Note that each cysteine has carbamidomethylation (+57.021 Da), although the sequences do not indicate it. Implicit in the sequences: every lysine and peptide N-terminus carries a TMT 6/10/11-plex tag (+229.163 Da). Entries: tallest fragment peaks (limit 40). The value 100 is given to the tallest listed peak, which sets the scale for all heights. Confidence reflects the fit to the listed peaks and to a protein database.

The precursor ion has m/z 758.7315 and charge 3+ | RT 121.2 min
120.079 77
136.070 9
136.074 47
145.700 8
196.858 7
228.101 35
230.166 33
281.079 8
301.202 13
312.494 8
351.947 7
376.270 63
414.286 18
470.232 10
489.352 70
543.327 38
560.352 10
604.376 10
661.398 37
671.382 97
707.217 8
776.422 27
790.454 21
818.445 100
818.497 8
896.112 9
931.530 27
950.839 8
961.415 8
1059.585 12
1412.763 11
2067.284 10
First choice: ALEQFLQEYFDGN[+0.9840]LK - secure
Modified residues: deamidation on N13
Calculated monoisotopic mass: 2273.1985 Da
Mass error: -11.4 ppm
Cleavages seen: 12 of 14
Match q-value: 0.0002
Protein: Protein disulfide-isomerase A3 (Pdia3, P27773)
Protein's organism: Mus musculus
Neutral mass: 2273.173 Da
Explained peaks:
120.079 77 imm F
136.070 9 none
136.074 47 imm Y
145.700 8 none
196.858 7 none
228.101 35 none
230.166 33 cleaved tag
281.079 8 none
301.202 13 b(1)
312.494 8 none
351.947 7 none
376.270 63 y(1)
414.286 18 b(2)
470.232 10 none
489.352 70 y(2)
543.327 38 b(3)
560.352 10 none
604.376 10 y(3)
661.398 37 y(4)
671.382 97 b(4)
707.217 8 none
776.422 27 y(5)
790.454 21 a(5)
818.445 100 b(5)
818.497 8 none
896.112 9 none
931.530 27 b(6)
950.839 8 none
961.415 8 none
1059.585 12 b(7)
1412.763 11 none
2067.284 10 none

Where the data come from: Source species: Mus musculus. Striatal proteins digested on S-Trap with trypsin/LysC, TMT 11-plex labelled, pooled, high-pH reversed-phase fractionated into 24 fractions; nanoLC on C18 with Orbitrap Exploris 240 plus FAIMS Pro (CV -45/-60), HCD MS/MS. Sample details: run type: fraction series; material: striatum; mixed conditions: vehicle + L-dopa and sitagliptin + L-dopa; fraction: fraction 07. Proteins were digested with trypsin. Spectra were recorded on Orbitrap Exploris 240 using HCD fragmentation.